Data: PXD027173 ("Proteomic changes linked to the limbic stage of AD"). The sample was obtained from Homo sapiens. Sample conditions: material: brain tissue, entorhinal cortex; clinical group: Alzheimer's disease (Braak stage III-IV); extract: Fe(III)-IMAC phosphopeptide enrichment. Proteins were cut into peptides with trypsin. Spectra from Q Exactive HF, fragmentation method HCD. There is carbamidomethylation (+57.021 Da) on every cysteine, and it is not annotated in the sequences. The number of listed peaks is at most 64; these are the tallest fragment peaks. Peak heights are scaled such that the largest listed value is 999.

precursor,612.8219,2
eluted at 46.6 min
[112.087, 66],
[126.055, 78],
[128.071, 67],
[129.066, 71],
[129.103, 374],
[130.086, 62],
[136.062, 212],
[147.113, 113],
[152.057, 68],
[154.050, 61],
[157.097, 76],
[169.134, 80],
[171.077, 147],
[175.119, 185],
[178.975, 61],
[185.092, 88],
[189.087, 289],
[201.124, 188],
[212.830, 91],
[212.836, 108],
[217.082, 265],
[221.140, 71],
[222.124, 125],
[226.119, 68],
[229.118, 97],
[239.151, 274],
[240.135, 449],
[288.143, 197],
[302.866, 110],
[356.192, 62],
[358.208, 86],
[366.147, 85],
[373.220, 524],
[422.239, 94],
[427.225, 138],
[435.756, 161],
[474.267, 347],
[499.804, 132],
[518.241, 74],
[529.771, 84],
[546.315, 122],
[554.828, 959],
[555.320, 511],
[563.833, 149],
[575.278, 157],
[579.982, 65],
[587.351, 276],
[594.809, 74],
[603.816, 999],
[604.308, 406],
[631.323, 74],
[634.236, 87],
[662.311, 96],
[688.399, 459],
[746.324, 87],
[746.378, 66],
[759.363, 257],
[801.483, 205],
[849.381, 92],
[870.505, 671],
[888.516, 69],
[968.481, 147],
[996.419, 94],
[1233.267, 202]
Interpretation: QKS[Phospho]LTLTPTR
Confidence: high, 99%
Alternative assignments: none
Modifications: phosphorylation on S3 | Formula: C49H90N15O19P | Calculated monoisotopic mass: 1223.6275 Da | Precursor error: +1.4 ppm | Explained intensity: 45% | Cleavages seen: 7 of 9 | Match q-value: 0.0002 | Protein match: Girdin (CCDC88A, Q3V6T2) | Protein's organism: Homo sapiens | Precursor neutral mass: 1223.629 Da | Order not fixed by the main ion series: Q1-K2, P8-T9
What each peak is: precursor-H2O++ at 603.816 | y8-H3PO4 at 870.505 | y3 at 373.220 | y6 at 688.399 | b2-NH3 at 240.135 | precursor-NH3++ at 604.308 | y4 at 474.267 | y5 at 587.351 | b2-H2O at 239.151 | y7 at 801.483 | y1 at 175.119 | y8-H3PO4++ at 435.756 | precursor-H3PO4++ at 563.833 | y8 at 968.481 | y9-H3PO4++ at 499.804 | imm(R-NH3) at 112.087 | y3-NH3 at 356.192